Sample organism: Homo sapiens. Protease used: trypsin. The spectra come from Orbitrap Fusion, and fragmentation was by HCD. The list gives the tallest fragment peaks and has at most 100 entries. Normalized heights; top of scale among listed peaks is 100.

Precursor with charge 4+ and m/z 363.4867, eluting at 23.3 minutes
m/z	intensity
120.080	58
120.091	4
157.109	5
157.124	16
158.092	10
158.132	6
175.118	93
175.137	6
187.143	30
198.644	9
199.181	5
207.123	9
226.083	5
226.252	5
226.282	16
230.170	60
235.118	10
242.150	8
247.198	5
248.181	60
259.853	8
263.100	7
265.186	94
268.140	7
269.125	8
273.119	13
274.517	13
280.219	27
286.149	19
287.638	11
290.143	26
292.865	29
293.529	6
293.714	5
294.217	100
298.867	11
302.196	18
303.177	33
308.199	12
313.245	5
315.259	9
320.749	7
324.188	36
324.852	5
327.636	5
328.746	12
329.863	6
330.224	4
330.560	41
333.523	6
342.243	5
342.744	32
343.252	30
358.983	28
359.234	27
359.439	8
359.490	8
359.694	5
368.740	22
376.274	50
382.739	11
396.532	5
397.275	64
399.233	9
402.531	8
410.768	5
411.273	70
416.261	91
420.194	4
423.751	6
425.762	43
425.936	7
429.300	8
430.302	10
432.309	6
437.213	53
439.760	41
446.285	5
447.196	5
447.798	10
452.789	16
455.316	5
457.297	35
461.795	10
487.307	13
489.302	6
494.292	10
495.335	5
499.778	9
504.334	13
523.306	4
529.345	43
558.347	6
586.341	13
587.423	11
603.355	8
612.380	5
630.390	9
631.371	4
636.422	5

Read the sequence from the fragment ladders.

Precursor record: m/z 363.4867 | charge 4+ | neutral mass 1449.918 Da.

y ions in order from the C-terminus, measured from water plus a proton (19.018):
y1 175.118: +156.100 = R
y2 303.177: +128.059 = Q
y3 416.261: +113.084 = L/I
y4 529.345: +113.084 = L/I
y5 630.390: +101.045 = T
Intact peptide (MH+) less the final y ion: 820.53 = a gap of unknown composition

What the steps support is [gap 820.53]TLLQR; they leave the rest open. Each L may be isoleucine.

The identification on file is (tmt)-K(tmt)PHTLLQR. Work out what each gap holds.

Gap 820.53 -> (tmt)-K(tmt)PH (820.533)
Total: 1449.919 Da calculated, 1449.918 Da from the precursor.

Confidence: 99%
Peaks accounted for: 294.22 = b1(2+) | 175.12 = y1 | 416.26 = y3 | 411.27 = b3(2+) | 230.17 = tag ion | 529.35 = y4 | 303.18 = y2 | 342.74 = b2(2+) | 358.98 = prec-18(4+) | 359.23 = prec-18(4+) isotope | 286.15 = y2-17 | 452.79 = b4-18(2+) | 274.52 = b3(3+) | 308.20 = b4(3+) | 587.42 = b1 | 461.80 = b4(2+) | 158.09 = y1-17 | 630.39 = y5 | 399.23 = y3-17 | 423.75 = y7-18(2+) | 157.11 = y1-18 | 612.38 = y5-18